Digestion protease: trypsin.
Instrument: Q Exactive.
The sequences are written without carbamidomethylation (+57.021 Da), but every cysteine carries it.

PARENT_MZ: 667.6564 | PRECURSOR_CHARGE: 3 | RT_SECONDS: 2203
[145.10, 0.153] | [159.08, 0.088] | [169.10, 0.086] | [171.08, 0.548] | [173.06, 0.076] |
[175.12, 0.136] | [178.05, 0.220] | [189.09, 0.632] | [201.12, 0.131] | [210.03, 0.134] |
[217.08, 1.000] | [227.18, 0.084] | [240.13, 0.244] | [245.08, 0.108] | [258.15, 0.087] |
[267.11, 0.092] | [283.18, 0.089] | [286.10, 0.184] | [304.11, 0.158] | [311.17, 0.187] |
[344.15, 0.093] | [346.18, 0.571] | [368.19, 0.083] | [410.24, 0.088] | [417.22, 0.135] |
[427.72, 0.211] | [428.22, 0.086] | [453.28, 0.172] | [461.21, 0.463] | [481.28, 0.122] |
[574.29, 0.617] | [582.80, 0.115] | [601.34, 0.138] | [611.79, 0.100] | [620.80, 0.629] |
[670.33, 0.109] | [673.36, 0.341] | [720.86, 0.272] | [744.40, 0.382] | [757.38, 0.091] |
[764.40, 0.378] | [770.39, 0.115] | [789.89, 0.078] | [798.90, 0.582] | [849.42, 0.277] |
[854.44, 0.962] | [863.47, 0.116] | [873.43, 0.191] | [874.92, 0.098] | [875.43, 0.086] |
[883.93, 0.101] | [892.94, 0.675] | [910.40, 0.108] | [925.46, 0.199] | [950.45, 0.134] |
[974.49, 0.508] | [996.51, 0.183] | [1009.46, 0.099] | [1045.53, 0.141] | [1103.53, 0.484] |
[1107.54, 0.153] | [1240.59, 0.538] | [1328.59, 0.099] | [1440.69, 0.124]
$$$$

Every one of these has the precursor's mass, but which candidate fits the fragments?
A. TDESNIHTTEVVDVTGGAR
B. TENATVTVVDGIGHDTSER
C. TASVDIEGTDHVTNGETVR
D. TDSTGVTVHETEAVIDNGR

Candidate D, TDSTGVTVHETEAVIDNGR. A count of matched b and y ions gives 4 for A, 2 for B, 2 for C and 22 for D.

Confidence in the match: high, 99%
Assigned peaks: 175.12 is y1, 346.18 is y3, 461.21 is y4, 574.29 is y5, 673.36 is y6, 744.40 is y7, 873.43 is y8, 974.49 is y9, 1103.53 is y10, 1240.59 is y11, 620.80 is y11^2, 670.33 is y12^2, 1440.69 is y13, 720.86 is y13^2, 770.39 is y14^2, 798.90 is y15^2, 849.42 is y16^2, 892.94 is y17^2, 950.45 is y18^2, 217.08 is b2, 304.11 is b3, 1328.59 is b13, 428.22 is y8-H2O^2, 611.79 is y11-H2O^2, 789.89 is y15-H2O^2, 883.93 is y17-H2O^2, 286.10 is b3-H2O, 1009.46 is b10-H2O, 189.09 is a2, 159.08 is internal TG, 201.12 is internal VT, 240.13 is internal TGV-H2O, 258.15 is internal TGV, 267.11 is internal HE
Probable second peptide in the scan: EVDEVYAIGANR [z=2] - 344.15 is b3, 417.22 is y4, 601.34 is y6, 764.40 is y7, 863.47 is y8, 1107.54 is y10